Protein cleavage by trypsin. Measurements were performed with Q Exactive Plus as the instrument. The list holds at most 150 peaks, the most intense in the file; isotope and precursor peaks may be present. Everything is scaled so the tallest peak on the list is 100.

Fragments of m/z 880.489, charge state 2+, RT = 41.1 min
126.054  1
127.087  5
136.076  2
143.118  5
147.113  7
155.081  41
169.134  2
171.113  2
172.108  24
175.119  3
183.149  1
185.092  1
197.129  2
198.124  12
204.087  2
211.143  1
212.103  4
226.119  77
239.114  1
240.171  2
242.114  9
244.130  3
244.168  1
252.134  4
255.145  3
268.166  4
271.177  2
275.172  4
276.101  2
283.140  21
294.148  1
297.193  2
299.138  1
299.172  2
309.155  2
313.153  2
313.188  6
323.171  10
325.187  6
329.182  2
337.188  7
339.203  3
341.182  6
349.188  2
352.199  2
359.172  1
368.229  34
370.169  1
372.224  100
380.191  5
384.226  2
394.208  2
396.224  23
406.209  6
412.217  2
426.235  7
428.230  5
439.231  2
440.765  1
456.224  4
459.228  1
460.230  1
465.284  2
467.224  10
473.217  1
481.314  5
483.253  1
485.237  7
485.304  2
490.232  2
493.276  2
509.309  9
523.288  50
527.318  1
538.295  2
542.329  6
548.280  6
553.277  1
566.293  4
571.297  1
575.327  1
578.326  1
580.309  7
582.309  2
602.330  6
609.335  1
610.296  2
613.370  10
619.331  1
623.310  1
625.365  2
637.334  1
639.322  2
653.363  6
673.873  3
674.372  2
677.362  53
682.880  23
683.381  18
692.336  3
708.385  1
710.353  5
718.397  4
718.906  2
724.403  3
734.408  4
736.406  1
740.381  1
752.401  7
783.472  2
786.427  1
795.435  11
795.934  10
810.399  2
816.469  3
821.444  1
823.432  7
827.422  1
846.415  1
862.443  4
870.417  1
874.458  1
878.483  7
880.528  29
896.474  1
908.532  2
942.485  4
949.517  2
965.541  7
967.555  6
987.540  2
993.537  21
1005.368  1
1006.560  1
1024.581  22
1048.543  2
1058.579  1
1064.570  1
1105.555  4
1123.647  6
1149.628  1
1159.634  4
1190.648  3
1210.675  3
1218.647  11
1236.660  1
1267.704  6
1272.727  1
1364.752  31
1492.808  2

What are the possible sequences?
{"GLPGAPGSVGSPGIAGIPQK": "confident, 99%"}

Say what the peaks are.
143.118: a2
147.113: y1
171.113: b2
226.119: PGA internal
240.171: a3
242.114: PGS internal
244.130: GSV internal
268.166: b3
275.172: y2
283.140: GAPG internal
297.193: a4
299.172: GIAG internal
313.153: APGS internal
323.171: PGAP internal
325.187: b4
339.203: IPQ internal
341.182: PGSV internal
368.229: a5
372.224: y3
380.191: PGAPG internal
396.224: b5
465.284: a6
467.224: PGAPGS internal
485.237: PGSVGS internal
485.304: y4
493.276: b6
509.309: PGIAGI internal
542.329: y5
609.335: a8
613.370: y6
637.334: b8
673.873: y15-H2O 2+
674.372: y15-H2O 2+ 13C
682.880: y15 2+
683.381: y15 2+ 13C
718.397: y16 2+
783.472: y8
786.427: y18-H2O 2+
795.435: y18 2+
795.934: y18 2+ 13C
862.443: b11-H2O
967.555: y10
1006.560: y11-H2O
1024.581: y11
1123.647: y12
1190.648: a15
1210.675: y13
1218.647: b15
1267.704: y14
1364.752: y15
1492.808: y17

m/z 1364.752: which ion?
m/z 1364.752 is identified as y15, representing the last 15 residues (PGSVGSPGIAGIPQK), charge 1+.